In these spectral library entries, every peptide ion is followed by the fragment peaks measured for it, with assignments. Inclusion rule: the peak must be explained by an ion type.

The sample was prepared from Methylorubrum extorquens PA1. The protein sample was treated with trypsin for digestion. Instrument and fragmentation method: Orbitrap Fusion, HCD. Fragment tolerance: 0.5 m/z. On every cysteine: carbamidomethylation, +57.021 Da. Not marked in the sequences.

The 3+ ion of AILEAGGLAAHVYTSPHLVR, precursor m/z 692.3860
157.1 = 55 = a2 or y1-18; 175.2 = 8 = y1; 185.1 = 41 = b2; 298.2 = 15 = b3; 427.2 = 8 = b4; 507.3 = 9 = y4-17
605.0 = 14 = y10^2; 621.4 = 14 = y5; 640.4 = 11 = y11^2; 675.7 = 11 = b14-18^2 or y12^2; 732.8 = 8 = y13^2; 761.1 = 12 = y14^2
789.5 = 54 = y15^2; 809.6 = 9 = y7; 825.2 = 100 = y16^2; 889.5 = 52 = y17^2; 946.2 = 87 = y18^2; 972.7 = 30 = y8
973.6 = 17 = y8 isotope; 1071.7 = 25 = y9; 1208.7 = 8 = y10; 1279.7 = 10 = y11
Assignment confidence: 0.99

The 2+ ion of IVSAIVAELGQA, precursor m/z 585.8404
185.2 = 100 = a2; 213.1 = 52 = b2; 218.1 = 33 = y2; 272.2 = 44 = a3; 275.2 = 24 = y3; 300.2 = 25 = b3
353.2 = 42 = b4-18; 371.2 = 84 = b4; 372.2 = 16 = b4 isotope; 388.2 = 53 = y4; 466.3 = 23 = b5-18; 484.3 = 57 = b5
555.4 = 16 = a6; 577.2 = 31 = parent-18^2; 583.4 = 20 = b6; 588.3 = 19 = y6; 636.5 = 18 = b7-18; 670.3 = 18 = y7-17
783.4 = 34 = b8; 784.5 = 18 = b8 isotope
Assignment confidence: 0.99

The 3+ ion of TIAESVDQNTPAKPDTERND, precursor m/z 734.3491
187.1 = 96 = a2; 571.9 = 7 = y10^2; 634.4 = 14 = y5; 716.4 = 5 = b7; 743.5 = 12 = y13^2; 801.0 = 29 = y14^2
846.5 = 20 = y7; 847.5 = 4 = y7 isotope; 850.6 = 25 = y15^2; 894.1 = 44 = y16^2; 949.7 = 17 = y17-18^2; 958.6 = 20 = b9 or y17^2
994.2 = 100 = y18^2; 1142.7 = 11 = y10; 1143.6 = 8 = y10 isotope; 1243.8 = 5 = y11
Assignment confidence: 0.99

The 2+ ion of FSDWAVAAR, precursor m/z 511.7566
159.1 = 22 = imm. W; 175.2 = 14 = y1; 207.1 = 73 = a2; 217.2 = 10 = b2-18; 235.2 = 22 = b2; 246.1 = 11 = y2
317.2 = 38 = y3; 332.1 = 18 = b3-18; 350.1 = 21 = b3; 416.3 = 48 = y4; 417.4 = 7 = y4 isotope; 487.3 = 100 = y5
488.3 = 13 = y5 isotope; 508.2 = 8 = a4; 673.4 = 46 = y6; 674.2 = 19 = y6 isotope; 788.4 = 47 = y7; 789.4 = 9 = y7 isotope
857.5 = 6 = y8-18; 875.6 = 36 = y8; 876.6 = 7 = y8 isotope
Assignment confidence: 0.99